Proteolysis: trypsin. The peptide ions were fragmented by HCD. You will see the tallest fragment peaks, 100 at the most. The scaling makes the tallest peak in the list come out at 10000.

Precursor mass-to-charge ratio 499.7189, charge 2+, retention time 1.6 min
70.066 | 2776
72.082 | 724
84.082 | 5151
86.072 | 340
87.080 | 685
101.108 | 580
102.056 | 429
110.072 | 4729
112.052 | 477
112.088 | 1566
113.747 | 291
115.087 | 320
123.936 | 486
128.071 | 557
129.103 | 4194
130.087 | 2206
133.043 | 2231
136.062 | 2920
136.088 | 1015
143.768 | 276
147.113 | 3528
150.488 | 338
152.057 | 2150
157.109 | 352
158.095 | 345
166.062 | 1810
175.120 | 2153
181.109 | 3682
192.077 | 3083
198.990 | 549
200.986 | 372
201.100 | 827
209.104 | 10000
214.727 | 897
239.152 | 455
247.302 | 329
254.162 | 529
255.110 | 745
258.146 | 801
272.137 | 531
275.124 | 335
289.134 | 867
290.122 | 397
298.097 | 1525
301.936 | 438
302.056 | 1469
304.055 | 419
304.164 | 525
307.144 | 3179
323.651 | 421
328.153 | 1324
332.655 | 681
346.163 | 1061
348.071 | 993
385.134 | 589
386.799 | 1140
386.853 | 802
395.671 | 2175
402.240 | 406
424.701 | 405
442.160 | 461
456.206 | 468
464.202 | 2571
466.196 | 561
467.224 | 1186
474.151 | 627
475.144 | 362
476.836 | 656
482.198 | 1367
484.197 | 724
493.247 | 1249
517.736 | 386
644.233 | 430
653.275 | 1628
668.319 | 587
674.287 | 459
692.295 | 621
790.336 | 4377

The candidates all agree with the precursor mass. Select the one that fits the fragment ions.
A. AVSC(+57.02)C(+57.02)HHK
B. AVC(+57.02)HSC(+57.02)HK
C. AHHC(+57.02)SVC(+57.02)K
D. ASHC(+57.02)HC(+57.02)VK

Candidate C, AHHC(+57.02)SVC(+57.02)K.

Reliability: 99%
Annotated peaks: 72.082 is Imm-V; 84.082 is Imm-K-NH3; 101.108 is Imm-K; 110.072 is Imm-H; 129.103 is y1-H2O+; 130.087 is y1-NH3+; 133.043 is Imm-C(cam); 147.113 is y1+; 181.109 is a2+; 209.104 is b2+; 275.124 is int. HH; 289.134 is y2-H2O+; 298.097 is int. HC(+57.02); 307.144 is y2+; 328.153 is b3-H2O+; 346.163 is b3+; 395.671 is y6++; 464.202 is y7++; 484.197 is int. HC(+57.02)SV; 493.247 is y4+; 653.275 is y5+; 674.287 is b6-H2O+; 692.295 is b6+; 790.336 is y6+